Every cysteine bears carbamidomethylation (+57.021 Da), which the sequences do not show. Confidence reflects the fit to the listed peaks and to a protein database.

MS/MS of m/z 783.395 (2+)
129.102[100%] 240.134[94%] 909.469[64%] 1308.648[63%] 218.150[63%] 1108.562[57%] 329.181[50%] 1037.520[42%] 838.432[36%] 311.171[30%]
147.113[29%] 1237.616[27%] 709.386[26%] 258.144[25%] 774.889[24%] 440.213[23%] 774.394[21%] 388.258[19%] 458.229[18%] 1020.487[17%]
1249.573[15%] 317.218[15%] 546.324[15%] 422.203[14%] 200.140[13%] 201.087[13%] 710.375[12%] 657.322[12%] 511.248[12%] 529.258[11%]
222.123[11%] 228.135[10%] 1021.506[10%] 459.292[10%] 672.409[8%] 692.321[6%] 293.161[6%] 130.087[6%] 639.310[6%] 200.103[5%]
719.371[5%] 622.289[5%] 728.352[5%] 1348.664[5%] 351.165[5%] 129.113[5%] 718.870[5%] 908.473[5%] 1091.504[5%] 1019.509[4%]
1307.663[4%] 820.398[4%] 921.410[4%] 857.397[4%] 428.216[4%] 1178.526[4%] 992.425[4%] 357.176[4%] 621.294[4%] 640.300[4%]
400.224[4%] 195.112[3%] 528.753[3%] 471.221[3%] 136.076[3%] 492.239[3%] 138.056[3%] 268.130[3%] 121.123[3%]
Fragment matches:
ion	m/z
y1+	147.113
y2+	218.150
y3+	317.218
y4+	388.258
y5+	459.292
y6+	546.324
y7+	709.386
y8+	838.432
y9+	909.469
y10+	1037.520
y11+	1108.562
y12+	1237.616
y13+	1308.648
y14++	718.870
b2+	258.144
b3+	329.181
b4+	458.229
b5+	529.258
b6+	657.322
b7+	728.352
b8+	857.397
b11+	1178.526
b12+	1249.573
y1-H2O+	129.102
y1-NH3+	130.087
y2-H2O+	200.140
y10-H2O+	1019.509
y10-NH3+	1020.487
b2-H2O+	240.134
b3-H2O+	311.171
b4-H2O+	440.213
b5-H2O+	511.248
b6-H2O+	639.310
b6-NH3+	640.300
p-H2O++	774.394
p-NH3++	774.889
int(AQ)	200.103
int(AE)	201.087
Y immonium	136.076
y14++ 13C	719.371
Assignment: EKAEAQAQ(+0.98)YSAAVAK
Estimated confidence: near certain, 99%
Modifications: deamidation on Q8 | Formula: C67H108N18O25 | Calculated monoisotopic mass: 1564.7733 Da | Share of listed intensity explained: 86% | Backbone bonds with an ion: 14 of 14 | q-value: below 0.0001 | Species: Homo sapiens | Residues the ladder does not order: none

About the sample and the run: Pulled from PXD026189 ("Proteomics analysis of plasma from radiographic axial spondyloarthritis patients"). Sample origin: Homo sapiens. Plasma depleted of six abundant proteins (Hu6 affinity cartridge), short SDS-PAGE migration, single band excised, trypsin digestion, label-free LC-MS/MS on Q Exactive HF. Recorded for this sample: material: depleted plasma; treatment: adalimumab; clinical group: axial spondyloarthritis, non-responder. The peptides come from proteins digested with trypsin. The instrument used was Q Exactive HF.